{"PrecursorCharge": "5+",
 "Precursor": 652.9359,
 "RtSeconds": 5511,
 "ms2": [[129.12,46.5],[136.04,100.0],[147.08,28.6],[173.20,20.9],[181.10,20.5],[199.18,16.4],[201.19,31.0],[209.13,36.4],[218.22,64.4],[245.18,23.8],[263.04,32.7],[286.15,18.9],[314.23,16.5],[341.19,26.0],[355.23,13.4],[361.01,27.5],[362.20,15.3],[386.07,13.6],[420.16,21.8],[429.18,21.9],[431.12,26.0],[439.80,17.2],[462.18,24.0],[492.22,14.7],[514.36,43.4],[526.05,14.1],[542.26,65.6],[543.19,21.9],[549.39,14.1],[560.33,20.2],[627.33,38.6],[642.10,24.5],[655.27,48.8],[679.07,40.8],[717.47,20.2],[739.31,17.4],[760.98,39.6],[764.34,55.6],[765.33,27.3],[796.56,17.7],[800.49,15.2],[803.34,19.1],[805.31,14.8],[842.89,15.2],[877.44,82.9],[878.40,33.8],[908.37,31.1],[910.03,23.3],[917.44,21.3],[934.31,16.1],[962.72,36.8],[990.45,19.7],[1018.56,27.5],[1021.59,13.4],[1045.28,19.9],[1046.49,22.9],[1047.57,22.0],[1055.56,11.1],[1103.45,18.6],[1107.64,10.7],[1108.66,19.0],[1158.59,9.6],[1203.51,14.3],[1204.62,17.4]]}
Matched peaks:
147.08	y1 +K
218.22	y2 +A
420.16	y4 +SD
764.34	y7 +SKE
877.44	y8 +L
990.45	y9 +L
560.33	y10++ +E
934.31	y17++
962.72	y18++ +G
642.10	y18+++
739.31	y20+++ +YQ
209.13	b2 +AH
429.18	b4 +YG
542.26	b5 +L
655.27	b6 +L
917.44	b8 +FD
1046.49	b9 +E
129.12	y1-H2O
181.10	a2
627.33	a6
136.04	Imm-Y
543.19	b5 isotope
765.33	y7 isotope
878.40	y8 isotope
First choice: AHYGLLFDEYQGLAHLEALELLSKESDAK (secure)
Formula: C148H226N36O47; Calculated monoisotopic mass: 3259.6401 Da; Precursor mass error: +0.9 ppm; Bonds covered: 15 of 28; Measured neutral mass: 3259.643 Da; Residues the ladder does not order: A1-H2, Y3-G4, F7-D8, Y10-Q11, L13-L19, S23-E25, S26-D27

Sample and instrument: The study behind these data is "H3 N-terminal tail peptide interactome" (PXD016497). organism=Xenopus laevis. Protein digestion was performed with trypsin. Spectra were acquired by HCD fragmentation; the instrument was Orbitrap Fusion. Fragment m/z values are accurate only to about 0.5.